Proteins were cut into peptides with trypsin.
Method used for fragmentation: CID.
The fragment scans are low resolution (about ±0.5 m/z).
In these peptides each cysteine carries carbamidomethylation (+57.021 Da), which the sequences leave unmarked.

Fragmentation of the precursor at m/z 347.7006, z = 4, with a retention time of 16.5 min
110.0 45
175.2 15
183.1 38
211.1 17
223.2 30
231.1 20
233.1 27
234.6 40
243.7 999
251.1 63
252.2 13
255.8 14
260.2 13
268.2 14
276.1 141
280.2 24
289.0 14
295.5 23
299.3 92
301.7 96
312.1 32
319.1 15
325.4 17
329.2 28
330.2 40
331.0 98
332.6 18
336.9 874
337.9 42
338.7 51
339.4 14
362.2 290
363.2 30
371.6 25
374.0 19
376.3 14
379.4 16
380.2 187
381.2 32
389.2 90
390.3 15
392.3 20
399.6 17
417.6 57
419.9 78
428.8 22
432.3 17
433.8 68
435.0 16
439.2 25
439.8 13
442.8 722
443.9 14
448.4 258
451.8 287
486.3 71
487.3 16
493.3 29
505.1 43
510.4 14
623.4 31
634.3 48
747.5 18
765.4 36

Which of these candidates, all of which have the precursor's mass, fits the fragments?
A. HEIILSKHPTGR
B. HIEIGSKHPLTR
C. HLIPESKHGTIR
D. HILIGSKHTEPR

B, i.e. HIEIGSKHPLTR.

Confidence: near certain, 99%
Assignments:
233.1 → b2-H2O
243.7 → y4(2+)
251.1 → b2
276.1 → y2
299.3 → y8(3+)
301.7 → b8(3+)
331.0 → y9-H2O(3+)
336.9 → y9(3+)
362.2 → b3-H2O
363.2 → b3-H2O iso1
380.2 → b3
381.2 → b3 iso1
389.2 → y3
390.3 → y3 iso1
419.9 → y7(2+)
442.8 → b8-H2O(2+)
448.4 → y8(2+)
451.8 → b8(2+)
486.3 → y4
487.3 → y4 iso1
493.3 → b4
623.4 → y5
765.4 → b7